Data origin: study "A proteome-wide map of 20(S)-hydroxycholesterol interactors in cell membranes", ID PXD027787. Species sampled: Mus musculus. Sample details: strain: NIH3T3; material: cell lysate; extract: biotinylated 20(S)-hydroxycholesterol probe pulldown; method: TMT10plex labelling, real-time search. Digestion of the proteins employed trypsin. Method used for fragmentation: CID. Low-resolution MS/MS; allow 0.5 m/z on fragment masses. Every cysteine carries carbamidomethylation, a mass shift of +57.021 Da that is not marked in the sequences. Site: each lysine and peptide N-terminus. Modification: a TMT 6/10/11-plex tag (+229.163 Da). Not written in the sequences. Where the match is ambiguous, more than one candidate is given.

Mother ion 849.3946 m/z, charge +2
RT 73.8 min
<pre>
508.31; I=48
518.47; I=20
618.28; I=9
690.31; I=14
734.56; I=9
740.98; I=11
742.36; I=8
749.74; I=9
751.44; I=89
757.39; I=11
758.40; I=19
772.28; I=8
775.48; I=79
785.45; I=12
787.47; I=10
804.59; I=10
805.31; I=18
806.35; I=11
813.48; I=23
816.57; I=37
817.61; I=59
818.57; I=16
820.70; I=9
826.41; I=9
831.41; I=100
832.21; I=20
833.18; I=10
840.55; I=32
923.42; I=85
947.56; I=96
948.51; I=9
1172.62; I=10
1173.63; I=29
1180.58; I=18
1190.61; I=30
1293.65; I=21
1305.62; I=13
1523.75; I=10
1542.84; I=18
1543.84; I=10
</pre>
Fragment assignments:
508.31 → b2
518.47 → y4
618.28 → b3-18
751.44 → b4
757.39 → y6-18
758.40 → y6-17
775.48 → y6
840.55 → precursor-18^2+
923.42 → b6
947.56 → y8
948.51 → y8 M+1
1172.62 → y10-18
1173.63 → y10-17
1180.58 → b8
1190.61 → y10
1293.65 → b9
1305.62 → y11
1523.75 → b11
Leading candidate: YDQDGDQELTER 99%
Molecular formula: C67[13C]4H109N18[15N]O29; Monoisotopic mass: 1696.7743 Da; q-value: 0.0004; Source protein: Polycystin-2 (Pkd2, O35245); Position in protein: 760-771; Protein's organism: Mus musculus; Observed mass: 1696.775 Da; Residues whose order the peaks leave open: Q3-D4, G5-D6, Q7-E8, T10-E11